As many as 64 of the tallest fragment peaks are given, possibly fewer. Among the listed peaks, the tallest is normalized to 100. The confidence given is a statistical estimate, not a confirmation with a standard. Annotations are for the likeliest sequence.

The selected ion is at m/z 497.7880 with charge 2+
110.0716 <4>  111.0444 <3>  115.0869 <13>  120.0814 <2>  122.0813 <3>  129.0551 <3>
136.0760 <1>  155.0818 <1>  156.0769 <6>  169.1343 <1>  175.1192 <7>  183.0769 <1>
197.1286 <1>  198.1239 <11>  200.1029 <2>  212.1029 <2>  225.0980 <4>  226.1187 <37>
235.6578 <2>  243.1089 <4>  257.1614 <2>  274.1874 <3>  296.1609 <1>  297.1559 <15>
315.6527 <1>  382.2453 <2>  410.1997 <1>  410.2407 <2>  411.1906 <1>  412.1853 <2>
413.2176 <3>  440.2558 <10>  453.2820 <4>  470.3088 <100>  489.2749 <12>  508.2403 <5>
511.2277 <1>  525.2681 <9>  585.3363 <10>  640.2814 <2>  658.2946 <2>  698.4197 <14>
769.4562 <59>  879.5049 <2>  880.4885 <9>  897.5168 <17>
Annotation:
470.3088,y4
769.4562,y7
226.1187,b2
897.5168,y8
297.1559,b3
698.4197,y6
489.2749,parent-NH3++
198.1239,a2
585.3363,y5
440.2558,y8-H2O++
880.4885,y8-NH3
525.2681,b5
175.1192,y1
508.2403,b5-NH3
453.2820,y4-NH3
274.1874,y2
200.1029,int QA
235.6578,y4++
257.1614,y2-NH3
879.5049,y8-H2O
410.2407,b4
382.2453,a4
169.1343,int PV-CO
197.1286,int PV
Ranked matches:
* PQALDPVVR 0.99
PTMs: none | Calculated monoisotopic mass: 993.5607 Da | Protein: Haloacid dehalogenase-like hydrolase domain-containing protein 3 (HDHD3, Q9BSH5) | Position in protein: 214-222 | Taxon: Homo sapiens | Order taken from the database: P6-V7

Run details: Biological source: Homo sapiens. Precursors were fragmented using HCD.